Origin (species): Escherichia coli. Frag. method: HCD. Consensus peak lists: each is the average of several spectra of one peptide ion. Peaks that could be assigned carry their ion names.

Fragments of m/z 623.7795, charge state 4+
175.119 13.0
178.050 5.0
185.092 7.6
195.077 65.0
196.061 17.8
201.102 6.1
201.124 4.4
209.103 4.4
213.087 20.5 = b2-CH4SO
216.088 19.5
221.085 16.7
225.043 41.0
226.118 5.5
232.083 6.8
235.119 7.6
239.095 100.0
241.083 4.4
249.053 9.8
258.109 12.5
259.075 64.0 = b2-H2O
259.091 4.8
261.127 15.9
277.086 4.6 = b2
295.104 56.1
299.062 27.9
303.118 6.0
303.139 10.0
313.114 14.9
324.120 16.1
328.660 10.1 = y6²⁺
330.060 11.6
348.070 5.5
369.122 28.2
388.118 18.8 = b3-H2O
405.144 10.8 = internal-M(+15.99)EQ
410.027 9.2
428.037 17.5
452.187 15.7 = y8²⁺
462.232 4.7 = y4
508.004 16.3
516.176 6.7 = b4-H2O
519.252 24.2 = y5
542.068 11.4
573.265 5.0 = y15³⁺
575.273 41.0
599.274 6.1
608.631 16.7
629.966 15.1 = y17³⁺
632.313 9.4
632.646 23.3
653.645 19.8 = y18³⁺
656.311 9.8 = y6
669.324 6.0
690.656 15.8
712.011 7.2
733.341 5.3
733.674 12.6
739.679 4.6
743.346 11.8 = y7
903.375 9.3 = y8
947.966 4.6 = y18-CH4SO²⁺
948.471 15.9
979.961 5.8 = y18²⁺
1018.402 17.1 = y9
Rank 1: EM(+15.99)EQAGLRPSLM(+15.99)VDC(+57.02)SHGNSNK
Conf.: fairly confident, 90%
Also possible: none
Modifications: oxidation on M2, oxidation on M12 and carbamidomethylation on C15 | Formula: C98H162N32O38S3 | Calculated mass: 2491.0890 Da | Matched intensity: 27% | Bond coverage: 10 of 21 | From protein: Phospho-2-dehydro-3-deoxyheptonate aldolase, Tyr-sensitive (aroF, P00888) | Location: 253-274 | Order not shown by the fragments: E1-M2, E3-Q4, G6-L7, R8-V13, N19-K22